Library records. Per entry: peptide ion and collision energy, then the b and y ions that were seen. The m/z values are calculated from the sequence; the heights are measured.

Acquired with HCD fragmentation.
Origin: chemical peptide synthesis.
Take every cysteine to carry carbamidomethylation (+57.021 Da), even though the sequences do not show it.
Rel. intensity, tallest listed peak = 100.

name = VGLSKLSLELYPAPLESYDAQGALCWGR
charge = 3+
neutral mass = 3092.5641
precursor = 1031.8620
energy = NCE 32
m/z,Relative,Annotation
157.097,3,b2
175.119,12,y1
232.140,31,y2
270.181,3,b3
357.213,8,b4
418.220,31,y3
464.279,7,b9++
485.308,9,b5
520.821,7,b10++
578.250,51,y4
598.392,24,b6
602.353,5,b11++
650.879,4,b12++
685.424,10,b7
691.334,38,y5
734.924,3,b14++
762.372,16,y6
798.508,13,b8
819.393,100,y7
861.899,53,y15++
897.417,6,y16++
927.551,41,b9
945.944,21,y17++
947.452,43,y8
1018.489,65,y9
1027.475,7,y18++
1040.635,50,b10
1133.516,57,y10
1203.698,56,b11
1258.668,2,b24++
1296.579,27,y11
1371.788,22,b13
1383.611,48,y12
1512.654,26,y13
1625.738,7,y14
1722.790,27,y15
1793.828,4,y16
1890.880,8,y17

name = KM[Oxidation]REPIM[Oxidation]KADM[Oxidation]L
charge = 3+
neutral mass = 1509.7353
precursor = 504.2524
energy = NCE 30
m/z,Relative,Annotation
132.102,59,y1
276.138,8,b2
279.137,66,y2
281.144,37,b4++
329.671,7,b5++
386.213,47,b6++
394.164,8,y3
459.730,7,b7++
475.738,16,y8++
523.778,18,b8++
559.296,25,b9++
561.281,21,b4
593.296,11,y5
616.810,100,b10++
618.310,17,y10++
658.334,91,b5
690.328,48,b11++
691.827,64,y11++
740.332,31,y6
771.418,9,b6
950.469,9,y8

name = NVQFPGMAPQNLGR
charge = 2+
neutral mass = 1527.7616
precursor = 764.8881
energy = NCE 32
m/z,Relative,Annotation
175.119,2,y1
214.119,17,b2
232.140,4,y2
342.177,40,b3
378.212,1,y7++
472.243,2,y9++
489.246,11,b4
520.769,13,y10++
594.303,4,y11++
684.379,20,y6
755.416,11,y7
774.360,1,b7
845.397,1,b8
886.456,3,y8
943.478,9,y9
1040.531,100,y10
1187.599,20,y11
1297.636,1,b12
1315.658,5,y12

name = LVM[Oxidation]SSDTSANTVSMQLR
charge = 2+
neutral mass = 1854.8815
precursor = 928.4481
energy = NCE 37
m/z,Relative,Annotation
175.119,51,y1
213.160,68,b2
288.203,25,y2
360.195,29,b3
416.262,21,y3
547.302,23,y4
634.334,100,y5
733.403,41,y6
834.450,50,y7
948.493,75,y8
1019.530,74,y9
1106.562,68,y10
1207.610,99,y11
1322.637,77,y12
1409.669,48,y13
1496.701,86,y14

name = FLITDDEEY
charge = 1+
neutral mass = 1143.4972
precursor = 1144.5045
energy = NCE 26
m/z,Relative,Annotation
182.081,4,y1
261.160,100,b2
311.124,11,y2
374.244,47,b3
440.166,5,y3
475.292,42,b4
555.193,6,y4
590.318,32,b5
670.220,8,y5
705.345,49,b6
771.268,63,y6
834.388,57,b7
884.352,37,y7
963.431,64,b8
997.436,3,y8

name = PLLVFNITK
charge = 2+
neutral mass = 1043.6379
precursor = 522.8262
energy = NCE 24
m/z,Relative,Annotation
147.113,4,y1
211.144,68,b2
248.160,6,y2
324.228,28,b3
361.245,2,y3
417.758,1,y7++
423.297,10,b4
475.287,5,y4
570.365,2,b5
622.356,27,y5
684.408,3,b6
721.424,40,y6
797.492,3,b7
834.508,100,y7
898.540,1,b8
947.592,20,y8